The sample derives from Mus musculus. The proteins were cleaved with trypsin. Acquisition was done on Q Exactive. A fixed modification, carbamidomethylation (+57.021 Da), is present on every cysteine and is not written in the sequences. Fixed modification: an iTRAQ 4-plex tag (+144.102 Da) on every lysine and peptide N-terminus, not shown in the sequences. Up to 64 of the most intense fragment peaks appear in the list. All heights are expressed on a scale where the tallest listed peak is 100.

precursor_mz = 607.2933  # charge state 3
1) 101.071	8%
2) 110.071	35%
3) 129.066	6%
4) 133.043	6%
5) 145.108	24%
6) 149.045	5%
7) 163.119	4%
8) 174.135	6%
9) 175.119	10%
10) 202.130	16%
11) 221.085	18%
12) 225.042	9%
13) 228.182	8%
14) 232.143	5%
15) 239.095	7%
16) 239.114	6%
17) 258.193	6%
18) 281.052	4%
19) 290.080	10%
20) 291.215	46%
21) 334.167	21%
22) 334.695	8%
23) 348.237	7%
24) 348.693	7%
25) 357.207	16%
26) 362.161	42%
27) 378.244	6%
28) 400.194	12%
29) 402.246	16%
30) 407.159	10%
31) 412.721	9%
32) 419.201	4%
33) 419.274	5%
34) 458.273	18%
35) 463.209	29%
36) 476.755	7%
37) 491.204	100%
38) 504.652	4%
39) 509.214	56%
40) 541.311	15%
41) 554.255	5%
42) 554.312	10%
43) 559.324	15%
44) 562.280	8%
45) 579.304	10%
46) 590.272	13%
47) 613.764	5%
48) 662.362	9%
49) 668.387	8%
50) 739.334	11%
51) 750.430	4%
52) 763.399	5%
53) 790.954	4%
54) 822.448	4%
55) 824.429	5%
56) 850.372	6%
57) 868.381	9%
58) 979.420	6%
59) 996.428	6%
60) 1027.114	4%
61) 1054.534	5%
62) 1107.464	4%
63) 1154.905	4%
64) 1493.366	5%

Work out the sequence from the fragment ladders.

From precursor m/z 607.2933 and charge 3+, the neutral mass comes to 1818.858 Da.

y fragments, read from the C-terminus, starting with one water and one proton (19.018):
y1 291.215: +272.197 = K(+144.10)
y2 419.274: +128.059 = Q
y3 579.304: +160.030 = C(+57.02)
y4 739.334: +160.030 = C(+57.02)
y5 868.381: +129.047 = E
y6 996.428: +128.047 = Q
Remaining mass between the last y ion and MH+: 823.44 = a gap, left open

b series, read from the N-terminus, beginning at a proton (1.007):
b1 258.193: +257.186 = L/I with the terminal +144.10
b3 458.273: +200.080 = possibly A + E
b4 559.324: +101.051 = T

The complement of y 996.428 lies 265.12 from b 559.324: possibly H + Q

So far the sequence reads L[200.080 Da]T[265.12 Da]QECCQK, with masses in place of the unread parts. L is written for L/I.

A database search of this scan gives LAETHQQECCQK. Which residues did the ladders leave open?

AE accounts for the 200.080 gap (calc. 200.080).
HQ accounts for the 265.12 gap (calc. 265.117).
Total: 1818.860 Da calculated, 1818.858 Da from the precursor.

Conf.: 0.99
Marked peaks: y1 = 291.215; immonium H = 110.071; whole tag = 145.108; b3 = 458.273; y2-NH3 = 402.246; b4 = 559.324; b4-H2O = 541.311; y4 = 739.334; y3 = 579.304; y5 = 868.381; b6^2 = 412.721; immonium Q = 101.071; y3-NH3 = 562.280; b7^2 = 476.755; b5^2 = 348.693; immonium C(cam) = 133.043; y5-H2O = 850.372; y6 = 996.428; b1 = 258.193; y2 = 419.274; y7-NH3 = 1107.464